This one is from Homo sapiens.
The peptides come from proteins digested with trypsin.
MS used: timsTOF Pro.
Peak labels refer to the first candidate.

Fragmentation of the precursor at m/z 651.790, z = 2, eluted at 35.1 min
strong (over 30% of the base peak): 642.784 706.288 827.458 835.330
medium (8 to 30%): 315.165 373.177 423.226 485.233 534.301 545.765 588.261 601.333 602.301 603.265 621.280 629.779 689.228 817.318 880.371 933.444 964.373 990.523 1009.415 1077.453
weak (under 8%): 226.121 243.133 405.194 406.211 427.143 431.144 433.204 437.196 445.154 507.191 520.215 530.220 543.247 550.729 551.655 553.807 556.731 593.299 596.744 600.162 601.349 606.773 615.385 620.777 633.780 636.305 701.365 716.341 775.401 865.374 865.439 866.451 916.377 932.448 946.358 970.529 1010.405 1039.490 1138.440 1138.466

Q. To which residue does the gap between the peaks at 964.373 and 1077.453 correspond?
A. The residue mass of leucine or isoleucine (L/I) is 113.084, which matches the gap of 113.080.

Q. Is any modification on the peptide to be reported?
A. No, nothing to report.

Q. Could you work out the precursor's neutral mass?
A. 1301.565 Da, calculated as (m/z − 1.00728) × 2.

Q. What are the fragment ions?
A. 405.194 [y3], 520.215 [y4], 706.288 [y6], 835.330 [y7], 964.373 [y8], 1077.453 [y9], 226.121 [b2], 817.318 [y7-H2O], 946.358 [y8-H2O], 530.220 [y9-H2O(2+)], 636.305 [b6-H2O], 880.371 [b8-H2O], 1009.415 [b9-H2O], 1010.405 [b9-NH3], 1138.466 [b10-H2O], 642.784 [parent-H2O(2+)], 243.133 [internal LE], 445.154 [internal EEGE]

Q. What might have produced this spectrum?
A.
1. QPLEEGEDEEK [0.99]

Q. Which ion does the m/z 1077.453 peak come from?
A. The peak at m/z 1077.453 is the ion y9, which here means the last 9 residues (LEEGEDEEK), charge 1+.

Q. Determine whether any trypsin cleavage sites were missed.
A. The peptide contains none.

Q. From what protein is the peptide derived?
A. Major vault protein (MVP, Q14764), residues 338 to 348.

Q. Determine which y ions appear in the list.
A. y3, y4, y6, y7, y8 and y9.